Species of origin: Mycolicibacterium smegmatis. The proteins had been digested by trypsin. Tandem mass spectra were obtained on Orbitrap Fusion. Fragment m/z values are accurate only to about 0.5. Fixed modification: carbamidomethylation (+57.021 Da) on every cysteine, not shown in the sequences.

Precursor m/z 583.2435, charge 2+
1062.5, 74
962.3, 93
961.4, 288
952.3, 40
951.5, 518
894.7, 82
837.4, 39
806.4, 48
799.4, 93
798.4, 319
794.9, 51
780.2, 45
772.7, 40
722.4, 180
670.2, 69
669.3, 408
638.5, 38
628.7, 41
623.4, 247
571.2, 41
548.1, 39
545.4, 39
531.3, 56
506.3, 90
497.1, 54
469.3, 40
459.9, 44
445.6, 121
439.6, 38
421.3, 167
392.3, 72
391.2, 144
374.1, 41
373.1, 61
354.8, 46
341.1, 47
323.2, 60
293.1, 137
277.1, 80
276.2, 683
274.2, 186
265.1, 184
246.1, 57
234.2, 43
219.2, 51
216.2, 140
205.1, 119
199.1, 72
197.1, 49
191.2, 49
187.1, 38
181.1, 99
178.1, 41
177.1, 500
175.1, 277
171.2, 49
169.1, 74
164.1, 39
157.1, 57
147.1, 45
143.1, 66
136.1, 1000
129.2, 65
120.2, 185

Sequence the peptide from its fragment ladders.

Precursor at m/z 583.2435 and 2+, hence neutral mass 1164.472 Da.

y series (read from the C-terminus; start 19.018, water plus a proton):
y1 175.1: +156.1 = R
y2 276.2: +101.1 = T
y3 391.2: +115.0 = D
y4 506.3: +115.1 = D
y5 669.3: +163.0 = Y
y6 798.4: +129.1 = E
y7 961.4: +163.0 = Y
Delta (MH+ - last y): 204.1 = a gap that could be F + G, or G + M(+15.99)

The b-ion series, read from the N-terminus, with a start of 1.007 (one proton):
b2 205.1: +204.1 = a gap that could be F + G, or G + M(+15.99)
b4 497.1: +292.0 = a gap that could be E + Y

These steps get as far as [204.1 Da]YEYDDTR, leaving the gaps open.

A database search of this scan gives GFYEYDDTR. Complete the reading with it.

The gap of 204.1 is GF, calculated 204.090.
Whole peptide: calculated 1164.472 Da, measured 1164.472.

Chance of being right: 99%
Peak labels:
120.2  F immonium
136.1  Y immonium
157.1  y1-H2O
175.1  y1
177.1  a2
187.1  b2-H2O
205.1  b2
276.2  y2
391.2  y3
469.3  a4
497.1  b4
506.3  y4
669.3  y5
670.2  y5 M+1
798.4  y6
799.4  y6 M+1
961.4  y7
962.3  y7 M+1